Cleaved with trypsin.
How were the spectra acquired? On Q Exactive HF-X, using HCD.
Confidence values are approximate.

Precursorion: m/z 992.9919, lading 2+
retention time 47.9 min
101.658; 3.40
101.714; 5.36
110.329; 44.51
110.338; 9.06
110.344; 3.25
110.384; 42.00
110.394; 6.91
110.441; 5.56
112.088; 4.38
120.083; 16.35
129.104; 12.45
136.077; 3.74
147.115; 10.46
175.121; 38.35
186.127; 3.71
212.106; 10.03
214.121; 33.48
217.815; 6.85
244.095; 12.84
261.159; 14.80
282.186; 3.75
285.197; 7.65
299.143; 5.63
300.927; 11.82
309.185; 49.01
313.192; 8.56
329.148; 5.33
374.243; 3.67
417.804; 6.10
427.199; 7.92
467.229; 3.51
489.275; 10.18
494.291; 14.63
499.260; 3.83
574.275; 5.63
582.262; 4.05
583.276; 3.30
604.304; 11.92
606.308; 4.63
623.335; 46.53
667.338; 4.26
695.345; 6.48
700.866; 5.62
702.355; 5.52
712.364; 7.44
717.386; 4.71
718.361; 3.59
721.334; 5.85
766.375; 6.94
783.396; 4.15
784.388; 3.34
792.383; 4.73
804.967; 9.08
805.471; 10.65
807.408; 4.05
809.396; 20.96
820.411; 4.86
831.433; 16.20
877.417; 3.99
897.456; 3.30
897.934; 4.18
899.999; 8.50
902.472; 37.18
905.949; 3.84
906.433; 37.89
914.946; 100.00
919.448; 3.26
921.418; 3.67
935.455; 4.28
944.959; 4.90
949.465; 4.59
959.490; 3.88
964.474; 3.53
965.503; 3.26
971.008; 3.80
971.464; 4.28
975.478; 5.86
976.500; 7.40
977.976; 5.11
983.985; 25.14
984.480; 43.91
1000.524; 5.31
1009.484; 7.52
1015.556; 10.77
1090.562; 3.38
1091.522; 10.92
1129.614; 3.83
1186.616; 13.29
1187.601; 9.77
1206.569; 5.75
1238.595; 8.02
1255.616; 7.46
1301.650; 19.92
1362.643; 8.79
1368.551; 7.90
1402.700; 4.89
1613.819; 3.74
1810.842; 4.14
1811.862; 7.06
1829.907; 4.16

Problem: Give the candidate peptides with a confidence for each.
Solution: GVPNSQFFVAEADEYRR (prob. 99%)

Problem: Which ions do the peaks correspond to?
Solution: 112.088 is R-17 immonium, 120.083 is F immonium, 129.104 is a2, 136.077 is Y immonium, 175.121 is y1, 212.106 is internal-PN, 427.199 is internal-PNSQ, 494.291 is y3, 583.276 is b6, 606.308 is y4-17, 623.335 is y4, 721.334 is y5-17, 792.383 is y6-17, 809.396 is y6, 877.417 is b8, 905.949 is b16^2+, 906.433 is y15-17^2+, 914.946 is y15^2+, 921.418 is y7-17, 959.490 is b9-17, 964.474 is y16^2+, 976.500 is b9, 983.985 is parent-18^2+, 984.480 is parent-17^2+, 1009.484 is y8, 1091.522 is y9-17, 1238.595 is y10-17, 1255.616 is y10, 1362.643 is b13, 1402.700 is y11, 1810.842 is b16, 1811.862 is y15-17